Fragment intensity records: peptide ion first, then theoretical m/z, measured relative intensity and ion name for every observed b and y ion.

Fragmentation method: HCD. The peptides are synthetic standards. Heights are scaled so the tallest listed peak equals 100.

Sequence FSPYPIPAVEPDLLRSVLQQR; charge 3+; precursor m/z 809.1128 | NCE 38
175.119 14 y1
235.108 4 b2
303.178 3 y2
332.160 2 b3
431.236 3 y3
443.764 1 y7++
495.224 1 b4
500.307 1 y8++
544.320 2 y4
556.849 36 y9++
592.277 1 b5
614.362 1 y10++
643.389 2 y5
662.888 45 y11++
705.361 1 b6
727.410 7 y12++
730.421 7 y6
776.944 14 y13++
812.462 14 y14++
860.989 100 y15++
886.522 1 y7
917.531 6 y16++
966.057 46 y17++
999.606 1 y8
1047.589 4 y18++
1096.115 2 y19++
1112.690 3 y9
1324.770 2 y11
1453.812 1 y12
1552.881 1 y13
1720.970 1 y15

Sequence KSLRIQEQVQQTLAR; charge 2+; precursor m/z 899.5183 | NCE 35
175.119 100 y1
246.156 18 y2
329.218 11 b3
485.319 25 b4
588.346 13 y5
669.878 17 b11++
716.405 20 y6
776.944 12 b13++
835.471 10 y14++
855.505 26 b7
943.532 35 y8
983.563 14 b8
1072.575 24 y9
1082.632 19 b9
1200.633 30 y10
1313.717 32 y11

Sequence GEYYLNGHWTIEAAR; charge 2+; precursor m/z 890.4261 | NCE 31
175.119 21 y1
187.071 13 b2
246.156 6 y2
317.193 24 y3
350.135 76 b3
446.236 23 y4
492.257 11 y8++
513.198 17 b4
520.767 7 y9++
559.320 16 y5
577.789 20 y10++
626.282 8 b5
634.331 27 y11++
660.367 43 y6
715.862 39 y12++
740.325 4 b6
797.394 31 y13++
846.447 68 y7
861.915 4 y14++
934.405 14 b8
983.506 33 y8
1040.527 67 y9
1120.485 12 b9
1154.570 100 y10
1221.532 4 b10
1267.654 44 y11
1334.616 4 b11
1430.718 14 y12
1463.659 5 b12
1534.696 2 b13
1605.733 3 b14

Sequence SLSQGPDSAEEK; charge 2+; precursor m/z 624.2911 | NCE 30
147.113 10 y1
201.123 46 b2
276.155 8 y2
288.155 11 b3
405.198 3 y3
416.214 2 b4
416.688 3 y8++
473.235 8 b5
476.235 4 y4
480.717 11 y9++
524.233 31 y10++
563.267 9 y5
580.775 4 y11++
678.294 3 y6
775.347 36 y7
832.368 100 y8
960.427 9 y9
1047.459 50 y10

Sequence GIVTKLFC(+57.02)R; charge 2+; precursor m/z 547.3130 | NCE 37
171.113 50 b2
175.119 15 y1
270.181 16 b3
335.150 9 y2
362.202 17 y5++
371.229 6 b4
412.726 19 y6++
462.260 12 y7++
482.218 41 y3
499.324 1 b5
518.802 2 y8++
595.302 95 y4
612.408 2 b6
723.397 58 y5
824.445 100 y6
923.513 44 y7

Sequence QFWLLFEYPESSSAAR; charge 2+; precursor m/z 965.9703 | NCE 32
175.119 13 y1
276.134 24 b2
462.214 38 b3
575.298 16 b4
578.289 9 y6
688.382 4 b5
804.385 75 y8
967.448 52 y9
1096.491 47 y10
1243.559 100 y11
1356.643 58 y12
1469.727 23 y13
1655.806 13 y14

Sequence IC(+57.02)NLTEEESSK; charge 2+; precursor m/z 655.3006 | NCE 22
147.113 3 y1
234.145 3 y2
274.122 79 b2
321.177 9 y3
388.165 25 b3
450.219 8 y4
501.249 20 b4
518.743 1 y9++
579.262 9 y5
598.759 52 y10++
602.297 4 b5
708.305 18 y6
731.339 2 b6
809.352 59 y7
860.382 1 b7
922.436 23 y8
989.424 2 b8
1036.479 100 y9
1076.456 1 b9
1163.489 2 b10
1196.510 14 y10

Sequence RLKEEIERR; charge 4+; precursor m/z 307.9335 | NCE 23
166.114 10 y2++
175.119 11 y1
230.635 4 y3++
264.169 9 b4++
270.192 36 b2
287.177 22 y4++
320.514 2 y7+++
331.220 3 y2
351.698 50 y5++
352.205 23 b8+++
358.208 12 y8+++
398.287 18 b3
416.220 100 y6++
480.267 8 y7++

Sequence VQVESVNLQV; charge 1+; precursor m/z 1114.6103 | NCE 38
228.134 100 b2
246.145 5 y2
327.203 27 b3
456.245 6 b4
543.277 7 b5
642.346 4 b6

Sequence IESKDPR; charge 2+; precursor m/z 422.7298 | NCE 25
175.119 9 y1
243.134 6 b2
272.172 100 y2
458.261 3 b4
573.288 43 b5
602.326 6 y5

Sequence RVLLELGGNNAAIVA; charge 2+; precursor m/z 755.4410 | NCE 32
189.123 12 y2
256.177 1 b2
369.261 3 b3
391.250 2 b7++
476.782 3 b9++
482.345 5 b4
533.804 41 b10++
569.322 100 b11++
604.841 8 b12++
611.388 9 b5
724.472 10 b6
781.493 4 b7
838.515 3 b8
952.557 6 b9
1066.600 5 b10
1137.637 6 b11
1208.675 43 b12
1321.759 12 b13

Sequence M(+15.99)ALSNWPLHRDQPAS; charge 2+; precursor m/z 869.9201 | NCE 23
219.080 14 b2
274.140 43 y3
332.164 20 b3
402.198 11 y4
673.326 22 y6
704.342 18 y12++
719.318 26 b6
733.354 58 b12++
760.884 12 y13++
810.385 22 y7
817.399 35 b14++
1020.522 100 y9
1066.514 18 b9
1206.601 22 y10
1320.644 15 y11
1407.676 22 y12
1465.700 9 b12

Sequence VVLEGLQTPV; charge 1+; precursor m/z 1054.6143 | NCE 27
199.144 3 b2
215.139 15 y2
312.228 4 b3
316.187 6 y3
441.271 8 b4
444.245 8 y4
498.292 21 b5
557.329 1 y5
611.376 41 b6
614.351 4 y6
739.435 42 b7
743.393 3 y7
840.483 100 b8
856.477 6 y8
937.535 2 b9
955.546 1 y9